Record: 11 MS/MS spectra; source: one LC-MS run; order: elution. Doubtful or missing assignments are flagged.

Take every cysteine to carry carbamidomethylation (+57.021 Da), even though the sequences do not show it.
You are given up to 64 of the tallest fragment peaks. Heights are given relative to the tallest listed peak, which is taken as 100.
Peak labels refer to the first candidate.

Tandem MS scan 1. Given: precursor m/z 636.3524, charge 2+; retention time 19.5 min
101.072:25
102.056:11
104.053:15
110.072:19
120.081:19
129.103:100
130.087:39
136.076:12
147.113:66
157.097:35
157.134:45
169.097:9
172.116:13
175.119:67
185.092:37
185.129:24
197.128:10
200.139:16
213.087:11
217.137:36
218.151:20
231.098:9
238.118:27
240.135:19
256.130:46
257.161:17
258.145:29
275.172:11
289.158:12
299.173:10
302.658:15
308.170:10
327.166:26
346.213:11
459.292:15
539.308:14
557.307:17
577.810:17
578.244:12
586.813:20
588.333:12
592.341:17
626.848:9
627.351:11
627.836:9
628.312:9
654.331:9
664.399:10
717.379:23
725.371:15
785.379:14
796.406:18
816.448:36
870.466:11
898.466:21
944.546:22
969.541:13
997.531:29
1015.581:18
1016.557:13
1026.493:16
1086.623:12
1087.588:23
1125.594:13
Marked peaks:
147.113	y1
218.151	y2
346.213	y4
459.292	y5
588.333	y6
717.379	y7
816.448	y8
944.546	y9
1015.581	y10
1086.623	y11
592.341	y12²⁺
185.092	b2
256.130	b3
327.166	b4
129.103	y1-H2O
130.087	y1-NH3
200.139	y2-H2O
238.118	b3-H2O
157.097	a2
299.173	a4
626.848	prec-H2O²⁺
240.135	internal PAA
102.056	E immonium
627.351	prec-H2O²⁺ 13C
Sequences that fit:
* SPAAKVEELGAAK picked at isotope +1 (confidence 0.99)
Mods: none
Intensity explained: 47%
Source protein: Large ribosomal subunit protein uL30 (EmuJ_001122900, A0A068YJL4)
Protein's organism: Echinococcus multilocularis
Stretches of unproven order: G10-A11

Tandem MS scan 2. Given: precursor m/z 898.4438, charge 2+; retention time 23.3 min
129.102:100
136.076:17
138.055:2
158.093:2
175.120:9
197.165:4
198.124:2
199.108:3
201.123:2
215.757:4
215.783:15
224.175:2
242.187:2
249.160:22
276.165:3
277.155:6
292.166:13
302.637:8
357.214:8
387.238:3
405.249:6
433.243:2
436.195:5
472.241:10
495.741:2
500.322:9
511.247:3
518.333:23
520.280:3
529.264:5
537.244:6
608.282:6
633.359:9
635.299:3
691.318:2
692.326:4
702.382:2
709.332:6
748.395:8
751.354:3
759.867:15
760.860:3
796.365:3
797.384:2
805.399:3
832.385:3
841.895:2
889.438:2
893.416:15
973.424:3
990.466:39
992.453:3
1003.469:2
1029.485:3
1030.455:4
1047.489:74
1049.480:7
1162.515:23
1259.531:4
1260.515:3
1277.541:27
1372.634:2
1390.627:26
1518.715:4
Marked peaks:
175.120	y1
276.165	y2
436.195	y3
537.244	y4
608.282	y5
709.332	y6
796.365	y7
893.416	y8
990.466	y9
495.741	y9²⁺
1047.489	y10
1162.515	y11
1277.541	y12
1390.627	y13
1518.715	y14
759.867	y14²⁺
277.155	b2
405.249	b3
518.333	b4
633.359	b5
748.395	b6
805.399	b7
158.093	y1-NH3
691.318	y6-H2O
1029.485	y10-H2O
1030.455	y10-NH3
1259.531	y12-H2O
1260.515	y12-NH3
1372.634	y13-H2O
832.385	y15-H2O²⁺
387.238	b3-H2O
500.322	b4-H2O
751.354	b14-H2O²⁺
249.160	a2
889.438	prec-NH3²⁺
242.187	internal KL
292.166	internal YK
357.214	internal KLD
472.241	internal KLDD
520.280	internal YKLD
136.076	Y immonium
692.326	y6-H2O 13C
Sequences that fit:
* LYKLDDGPPSTATCTR picked at isotope +1 (confidence 0.99)
Mods: only the fixed ones
Intensity explained: 71%
Source protein: Pyruvate dehydrogenase E1 component subunit alpha (A0A068Y8I5)
Protein's organism: Echinococcus multilocularis
Stretches of unproven order: L1-Y2

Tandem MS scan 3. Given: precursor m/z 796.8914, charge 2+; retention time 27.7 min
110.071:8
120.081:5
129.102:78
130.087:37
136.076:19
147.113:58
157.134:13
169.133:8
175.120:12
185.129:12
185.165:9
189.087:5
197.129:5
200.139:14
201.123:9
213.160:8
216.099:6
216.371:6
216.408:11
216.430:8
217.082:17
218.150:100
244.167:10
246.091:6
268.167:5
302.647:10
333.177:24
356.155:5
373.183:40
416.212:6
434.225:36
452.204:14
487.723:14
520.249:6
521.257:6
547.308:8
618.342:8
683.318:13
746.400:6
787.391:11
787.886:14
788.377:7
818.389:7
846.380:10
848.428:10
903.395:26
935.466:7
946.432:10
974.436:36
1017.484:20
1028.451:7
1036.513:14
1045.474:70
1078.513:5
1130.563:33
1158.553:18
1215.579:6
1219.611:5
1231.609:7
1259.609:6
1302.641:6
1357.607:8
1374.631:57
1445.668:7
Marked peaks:
147.113	y1
218.150	y2
333.177	y3
434.225	y4
547.308	y5
618.342	y6
746.400	y8
1219.611	y11
373.183	b3
520.249	b4
683.318	b5
846.380	b6
903.395	b7
452.204	b7²⁺
974.436	b8
487.723	b8²⁺
1045.474	b9
1158.553	b10
1259.609	b11
1374.631	b12
1445.668	b13
129.102	y1-H2O
130.087	y1-NH3
200.139	y2-H2O
201.123	y2-NH3
416.212	y4-H2O
356.155	b3-NH3
1028.451	b9-NH3
1357.607	b12-NH3
818.389	a6
1017.484	a9
1130.563	a10
1231.609	a11
787.391	prec-H2O²⁺
787.886	prec-NH3²⁺
157.134	internal AI-CO
185.129	internal AI
189.087	internal TD-CO
217.082	internal TD
120.081	F immonium
136.076	Y immonium
521.257	b4 13C
Sequences that fit:
* RTDFYYGAAITDAK picked at isotope +1 (confidence 0.99)
Mods: none
Intensity explained: 84%
Source protein: Nuclear migration protein nudC (EmuJ_000463400, A0A068Y2R1)
Protein's organism: Echinococcus multilocularis
Stretches of unproven order: R1-D3

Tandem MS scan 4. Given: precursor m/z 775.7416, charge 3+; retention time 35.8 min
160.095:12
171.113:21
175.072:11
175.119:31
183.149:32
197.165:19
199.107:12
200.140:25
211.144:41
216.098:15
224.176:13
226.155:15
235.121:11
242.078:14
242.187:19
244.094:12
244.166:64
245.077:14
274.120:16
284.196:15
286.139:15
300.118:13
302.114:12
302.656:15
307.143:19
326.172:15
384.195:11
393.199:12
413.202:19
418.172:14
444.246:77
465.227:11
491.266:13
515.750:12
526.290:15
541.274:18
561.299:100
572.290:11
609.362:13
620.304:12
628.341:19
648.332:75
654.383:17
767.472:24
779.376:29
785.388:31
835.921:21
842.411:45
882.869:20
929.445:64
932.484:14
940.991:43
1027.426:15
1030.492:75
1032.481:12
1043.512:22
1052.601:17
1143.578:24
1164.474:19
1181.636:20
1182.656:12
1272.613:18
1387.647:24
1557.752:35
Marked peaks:
175.119	y1
561.299	y5
648.332	y6
785.388	y7
393.199	y7²⁺
842.411	y8
929.445	y9
465.227	y9²⁺
1030.492	y10
515.750	y10²⁺
1143.578	y11
572.290	y11²⁺
1272.613	y12
1387.647	y13
1557.752	y15
779.376	y15²⁺
835.921	y16²⁺
940.991	y18²⁺
242.187	b2
444.246	b4
654.383	b6
767.472	b7
1052.601	b10
1181.636	b11
384.195	y7-H2O²⁺
932.484	y18-NH3²⁺
224.176	b2-H2O
171.113	internal IG
183.149	internal PL-CO
211.144	internal PL
245.077	internal DE
284.196	internal LIG
286.139	internal GLD
300.118	internal SDP
326.172	internal DPL
413.202	internal LSDP
609.362	internal PLIGLD
Sequences that fit:
* KLSDPLIGLDELTSGHSPSTTR picked at isotope +1 (confidence 0.99)
Mods: none
Intensity explained: 70%
Source protein: Reticulocalbin-3 (EmuJ_000245300, A0A087W263)
Protein's organism: Echinococcus multilocularis
Stretches of unproven order: K1-L2, S3-D4, P5-L6, G8-L9, P18-T21

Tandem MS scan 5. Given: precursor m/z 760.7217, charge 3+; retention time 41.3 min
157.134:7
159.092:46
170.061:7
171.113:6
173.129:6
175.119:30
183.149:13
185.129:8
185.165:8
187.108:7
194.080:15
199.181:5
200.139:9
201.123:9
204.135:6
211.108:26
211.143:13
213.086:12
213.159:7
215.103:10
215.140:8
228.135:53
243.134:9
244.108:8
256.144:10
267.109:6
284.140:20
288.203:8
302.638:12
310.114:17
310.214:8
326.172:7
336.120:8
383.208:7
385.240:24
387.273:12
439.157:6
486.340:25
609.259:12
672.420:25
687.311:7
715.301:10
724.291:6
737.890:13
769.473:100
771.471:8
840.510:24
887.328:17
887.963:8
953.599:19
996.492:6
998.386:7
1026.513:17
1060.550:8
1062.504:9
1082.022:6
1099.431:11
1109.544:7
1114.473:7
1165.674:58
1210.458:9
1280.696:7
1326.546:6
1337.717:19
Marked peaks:
175.119	y1
288.203	y2
387.273	y3
486.340	y4
672.420	y5
769.473	y6
385.240	y6²⁺
840.510	y7
953.599	y8
1165.674	y10
1280.696	y11
1337.717	y12
737.890	y13²⁺
1026.513	y18²⁺
228.135	b2
1114.473	b10
1082.022	y19-NH3²⁺
211.108	b2-NH3
200.139	a2
157.134	internal LA-CO
171.113	internal GL
185.129	internal LA
185.165	internal VL-CO
213.086	internal DP
213.159	internal VL
215.140	internal LE-CO
243.134	internal LE
256.144	internal PW-CO
267.109	internal EH
284.140	internal PW
310.114	internal HGD
326.172	internal PDL
336.120	internal YDG
383.208	internal PWV
439.157	internal EHGD
159.092	W immonium
Sequences that fit:
* VQYDGLEHGDPDLAPWVVLR picked at isotope +1 (confidence 0.99)
Mods: none
Intensity explained: 73%
Source protein: PUR alpha beta gamma DNA RNA binding (EmuJ_000441200, A0A068Y4R0)
Protein's organism: Echinococcus multilocularis
Stretches of unproven order: V1-Q2, Y3-E7, P11-D12

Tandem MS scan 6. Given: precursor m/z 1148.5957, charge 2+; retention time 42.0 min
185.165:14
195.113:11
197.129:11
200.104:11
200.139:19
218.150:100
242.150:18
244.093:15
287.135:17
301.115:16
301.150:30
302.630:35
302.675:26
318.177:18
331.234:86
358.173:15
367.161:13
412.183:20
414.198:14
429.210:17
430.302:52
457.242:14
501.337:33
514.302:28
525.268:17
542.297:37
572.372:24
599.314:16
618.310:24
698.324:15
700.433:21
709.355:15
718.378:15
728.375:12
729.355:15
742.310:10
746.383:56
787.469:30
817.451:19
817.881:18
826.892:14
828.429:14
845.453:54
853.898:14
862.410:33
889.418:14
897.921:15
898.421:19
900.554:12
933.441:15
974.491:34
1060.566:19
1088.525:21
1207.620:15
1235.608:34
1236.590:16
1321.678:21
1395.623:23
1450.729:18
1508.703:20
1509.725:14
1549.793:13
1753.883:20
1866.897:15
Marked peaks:
218.150	y2
331.234	y3
430.302	y4
501.337	y5
572.372	y6
700.433	y8
787.469	y9
900.554	y10
1060.566	y11
1321.678	y13
1450.729	y14
1549.793	y15
1753.883	y17
301.150	b3
429.210	b4
542.297	b5
599.314	b6
746.383	b7
845.453	b8
974.491	b9
1088.525	b10
1235.608	b11
618.310	b11²⁺
1395.623	b12
698.324	b12²⁺
1508.703	b13
826.892	b15²⁺
862.410	b16²⁺
897.921	b17²⁺
933.441	b18²⁺
200.139	y2-H2O
412.183	b4-NH3
525.268	b5-NH3
728.375	b7-H2O
729.355	b7-NH3
828.429	b8-NH3
817.881	b15-H2O²⁺
853.898	b16-NH3²⁺
889.418	b17-NH3²⁺
514.302	a5
817.451	a8
200.104	internal GAA
242.150	internal QL
244.093	internal DQ
287.135	internal SGAA
301.115	internal GDQ
414.198	internal GDQL
898.421	b17²⁺ 13C
Sequences that fit:
* KGDQLGFVENFCLSGAAAVIAK picked at isotope +1 (confidence 0.99)
Mods: only the fixed ones
Intensity explained: 82%
Source protein: ADP/ATP translocase (A0A068Y8Z3)
Protein's organism: Echinococcus multilocularis
Stretches of unproven order: K1-D3, A21-K22

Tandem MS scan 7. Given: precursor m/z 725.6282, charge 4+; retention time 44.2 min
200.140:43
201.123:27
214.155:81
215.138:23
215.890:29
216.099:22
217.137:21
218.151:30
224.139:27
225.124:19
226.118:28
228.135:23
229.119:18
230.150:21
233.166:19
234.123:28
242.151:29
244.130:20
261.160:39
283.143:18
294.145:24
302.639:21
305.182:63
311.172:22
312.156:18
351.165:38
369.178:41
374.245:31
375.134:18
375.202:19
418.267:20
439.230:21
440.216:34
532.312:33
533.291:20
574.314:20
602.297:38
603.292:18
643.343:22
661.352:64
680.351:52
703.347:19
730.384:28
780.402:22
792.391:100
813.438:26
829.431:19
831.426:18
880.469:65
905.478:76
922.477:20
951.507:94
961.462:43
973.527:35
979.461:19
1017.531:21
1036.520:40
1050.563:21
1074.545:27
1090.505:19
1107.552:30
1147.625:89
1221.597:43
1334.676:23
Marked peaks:
218.151	y2
305.182	y3
418.267	y4
532.312	y5
661.352	y6
792.391	y7
905.478	y8
1036.520	y9
1221.597	y11
1334.676	y12
242.151	b2
200.140	y2-H2O
201.123	y2-NH3
643.343	y6-H2O
780.402	y14-H2O²⁺
224.139	b2-H2O
225.124	b2-NH3
311.172	b3-H2O
312.156	b3-NH3
369.178	b4-NH3
439.230	b5-H2O
440.216	b5-NH3
602.297	b6-H2O
703.347	b7-H2O
831.426	b8-H2O
961.462	b9-NH3
1090.505	b10-NH3
922.477	b17-NH3²⁺
214.155	a2
216.099	internal SGA
228.135	internal LN
230.150	internal TK
244.130	internal DK
375.134	internal MEN
Sequences that fit:
* QLSGAYTKEEIVDKLNAMLMENISAK picked at isotope +3 (confidence 0.90)
Mods: none
Intensity explained: 55%
Source protein: Coatomer subunit epsilon (EmuJ_000981700, A0A068YC43)
Protein's organism: Echinococcus multilocularis
Stretches of unproven order: Q1-L2, S3-K14, N16-A17, A25-K26

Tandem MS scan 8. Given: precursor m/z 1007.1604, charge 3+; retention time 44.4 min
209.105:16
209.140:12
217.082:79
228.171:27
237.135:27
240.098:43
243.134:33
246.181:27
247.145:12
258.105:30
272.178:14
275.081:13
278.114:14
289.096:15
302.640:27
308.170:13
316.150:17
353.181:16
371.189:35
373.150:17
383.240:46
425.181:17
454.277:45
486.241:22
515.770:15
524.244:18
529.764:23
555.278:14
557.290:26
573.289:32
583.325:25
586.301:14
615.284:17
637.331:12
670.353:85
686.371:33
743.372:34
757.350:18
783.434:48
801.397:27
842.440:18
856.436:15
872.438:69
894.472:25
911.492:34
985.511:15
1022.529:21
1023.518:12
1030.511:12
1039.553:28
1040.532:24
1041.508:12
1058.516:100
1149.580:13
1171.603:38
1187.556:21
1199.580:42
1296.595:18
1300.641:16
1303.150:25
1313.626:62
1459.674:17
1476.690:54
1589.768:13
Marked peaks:
246.181	y2
383.240	y3
454.277	y4
583.325	y5
670.353	y6
783.434	y7
911.492	y8
1039.553	y9
1199.580	y10
1313.626	y11
1476.690	y12
1589.768	y13
217.082	b2
316.150	b3
573.289	b5
686.371	b6
801.397	b7
872.438	b8
1058.516	b9
529.764	b9²⁺
1171.603	b10
586.301	b10²⁺
1300.641	b11
228.171	y2-H2O
894.472	y8-NH3
1022.529	y9-NH3
1296.595	y11-NH3
1459.674	y12-NH3
555.278	b5-H2O
209.105	internal AH
209.140	internal HV-CO
237.135	internal HV
243.134	internal EL
275.081	internal NC
278.114	internal YN
289.096	internal CQ
308.170	internal AHV
353.181	internal IEQ-H2O
371.189	internal IEQ
373.150	internal DAW
425.181	internal SEAH
Sequences that fit:
* SEVKELDAWIEQLYNCQQLSEAHVK picked at isotope +2 (confidence 0.95)
Mods: only the fixed ones
Intensity explained: 74%
Source protein: Serine/threonine-protein phosphatase (EmuJ_001106500, A0A068YEU6)
Protein's organism: Echinococcus multilocularis
Stretches of unproven order: S1-E2, K4-E5, V24-K25

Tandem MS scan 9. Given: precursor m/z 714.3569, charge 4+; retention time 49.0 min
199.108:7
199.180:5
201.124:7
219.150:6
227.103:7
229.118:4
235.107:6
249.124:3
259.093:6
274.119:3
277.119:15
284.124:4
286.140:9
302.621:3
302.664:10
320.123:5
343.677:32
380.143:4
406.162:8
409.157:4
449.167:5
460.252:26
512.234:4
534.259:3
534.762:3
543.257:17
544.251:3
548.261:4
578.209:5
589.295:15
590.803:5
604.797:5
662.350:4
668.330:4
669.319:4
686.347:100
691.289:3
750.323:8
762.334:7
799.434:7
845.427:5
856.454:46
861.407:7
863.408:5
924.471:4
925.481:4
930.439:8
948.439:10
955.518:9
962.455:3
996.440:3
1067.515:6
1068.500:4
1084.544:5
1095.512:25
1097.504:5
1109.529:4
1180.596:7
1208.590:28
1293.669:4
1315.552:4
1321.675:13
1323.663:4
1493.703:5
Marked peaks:
460.252	y4
589.295	y5
686.347	y6
343.677	y6²⁺
799.434	y7
856.454	y8
955.518	y9
1084.544	y10
762.334	b6
861.407	b7
948.439	b8
1095.512	b9
548.261	b9²⁺
1208.590	b10
604.797	b10²⁺
1321.675	b11
1493.703	b13
286.140	y5-H2O²⁺
668.330	y6-H2O
669.319	y6-NH3
930.439	b8-H2O
219.150	a2
1067.515	a9
1180.596	a10
199.108	internal PE-CO
201.124	internal EV-CO
227.103	internal PE
229.118	internal EV
235.107	internal SF
249.124	internal FE-CO
259.093	internal EE
277.119	internal FE
284.124	internal PEG
320.123	internal GDF
406.162	internal FEE
449.167	internal GDFE
512.234	internal PEGLD
Sequences that fit:
* VFEDRDVSFLIGDFEEVGLPEGLDR picked at isotope +1 (confidence 0.99)
Mods: none
Intensity explained: 78%
Source protein: peptidylprolyl isomerase (EmuJ_001186200, A0A068XYL6)
Protein's organism: Echinococcus multilocularis
Stretches of unproven order: V1-D6, G12-D13, F14-E15, G22-R25

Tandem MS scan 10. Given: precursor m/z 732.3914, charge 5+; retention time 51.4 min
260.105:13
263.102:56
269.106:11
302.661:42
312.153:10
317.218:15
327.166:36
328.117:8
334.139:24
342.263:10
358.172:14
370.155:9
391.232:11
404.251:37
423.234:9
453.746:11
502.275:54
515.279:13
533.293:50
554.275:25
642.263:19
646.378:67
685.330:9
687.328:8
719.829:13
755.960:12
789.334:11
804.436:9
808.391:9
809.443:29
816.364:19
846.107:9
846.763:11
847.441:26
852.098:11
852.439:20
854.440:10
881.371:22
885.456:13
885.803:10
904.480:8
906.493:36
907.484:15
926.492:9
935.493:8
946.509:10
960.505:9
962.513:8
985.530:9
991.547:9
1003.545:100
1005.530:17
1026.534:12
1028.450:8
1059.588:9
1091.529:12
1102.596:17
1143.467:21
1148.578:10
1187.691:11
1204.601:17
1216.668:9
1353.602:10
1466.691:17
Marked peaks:
317.218	y3
404.251	y4
533.293	y5
646.378	y6
809.443	y7
906.493	y8
453.746	y8²⁺
1003.545	y9
502.275	y9²⁺
1102.596	y10
263.102	b2
334.139	b3
685.330	b6
816.364	b7
1028.450	b9
1143.467	b10
1353.602	b12
1466.691	b13
854.440	b15²⁺
852.098	b22³⁺
515.279	y5-H2O
985.530	y9-H2O
1148.578	b20-NH3²⁺
269.106	internal HM
358.172	internal PPY
370.155	internal THM
423.234	internal ALTH
852.439	b22³⁺ 13C
Sequences that fit:
* DFALTHMPDDPLIKIVAQCFKLVPPYLESLGK picked at isotope +2 (confidence 0.95)
Mods: only the fixed ones
Intensity explained: 58%
Source protein: Citrate synthase (EmuJ_001028500, A0A068YK77)
Protein's organism: Echinococcus multilocularis
Stretches of unproven order: D1-F2, L4-H6, P8-D9, P11-L12, K14-I15, V16-L22, L30-K32

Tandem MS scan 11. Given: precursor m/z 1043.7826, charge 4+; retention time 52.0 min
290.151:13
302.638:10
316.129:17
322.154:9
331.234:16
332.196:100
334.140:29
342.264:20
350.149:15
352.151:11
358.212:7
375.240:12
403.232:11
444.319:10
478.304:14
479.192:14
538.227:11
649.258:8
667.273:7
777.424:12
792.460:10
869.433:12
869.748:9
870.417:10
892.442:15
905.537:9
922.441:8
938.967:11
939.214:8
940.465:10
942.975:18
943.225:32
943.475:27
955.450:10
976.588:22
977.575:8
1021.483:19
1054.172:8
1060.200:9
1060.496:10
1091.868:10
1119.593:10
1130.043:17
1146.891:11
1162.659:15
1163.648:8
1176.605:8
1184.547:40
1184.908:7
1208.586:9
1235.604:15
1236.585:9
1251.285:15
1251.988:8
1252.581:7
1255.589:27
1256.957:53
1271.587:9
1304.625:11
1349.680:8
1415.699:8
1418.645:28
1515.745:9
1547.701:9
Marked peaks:
331.234	y3
478.304	y4
792.460	y7
905.537	y8
976.588	y9
1162.659	y10
1176.605	y20²⁺
1415.699	y24²⁺
1515.745	y26²⁺
332.196	b3
403.232	b4
375.240	a4
290.151	internal FAA
479.192	internal MAEF
Sequences that fit:
* LFAAPPTTTLEEAMAEFLEAERLEPN(deam)HWAINSIFLAK (confidence 0.30)
* LFAAPPTTTLEEAMAEFLEAERLEPNHWAINSIFLAK picked at isotope +1 (confidence 0.05)

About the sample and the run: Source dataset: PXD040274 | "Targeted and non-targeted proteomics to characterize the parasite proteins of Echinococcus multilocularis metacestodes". Sample from Echinococcus multilocularis. Recorded for this sample: material: metacestode vesicle tissue; method: nanoLC C18, Q Exactive, data-dependent label-free. Digested with trypsin. Note that fragmentation was by HCD.